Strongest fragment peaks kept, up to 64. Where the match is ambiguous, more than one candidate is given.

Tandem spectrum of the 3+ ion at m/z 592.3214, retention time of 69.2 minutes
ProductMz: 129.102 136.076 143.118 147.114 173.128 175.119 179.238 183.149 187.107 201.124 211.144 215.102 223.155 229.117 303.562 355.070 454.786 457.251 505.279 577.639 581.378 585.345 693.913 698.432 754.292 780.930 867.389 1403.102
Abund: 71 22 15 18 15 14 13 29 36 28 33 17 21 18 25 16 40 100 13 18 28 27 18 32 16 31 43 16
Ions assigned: 175.119 y1+; 457.251 y4+; 585.345 y5+; 698.432 y6+; 454.786 y8++; 693.913 y12++; 780.930 y13++; 215.102 b2+; 867.389 b7+; 187.107 a2+; 183.149 int LP-CO; 211.144 int LP
Candidates: {"DVC[Propionamide]TELLPLIKPQGR plus a sodium ion in place of a proton (+21.982 Da), site not determined": "90%"}
Measured neutral mass: 1773.942 Da

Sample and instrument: Species sampled: Bos taurus. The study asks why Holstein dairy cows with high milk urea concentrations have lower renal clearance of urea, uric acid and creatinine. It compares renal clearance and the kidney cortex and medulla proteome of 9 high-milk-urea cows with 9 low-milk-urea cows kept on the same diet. Experimental condition: strain: German Holstein; material: kidney cortex and medulla; medium: total mixed ration, 15% crude protein. Digestion was done with trypsin. Spectrometer: Q Exactive HF.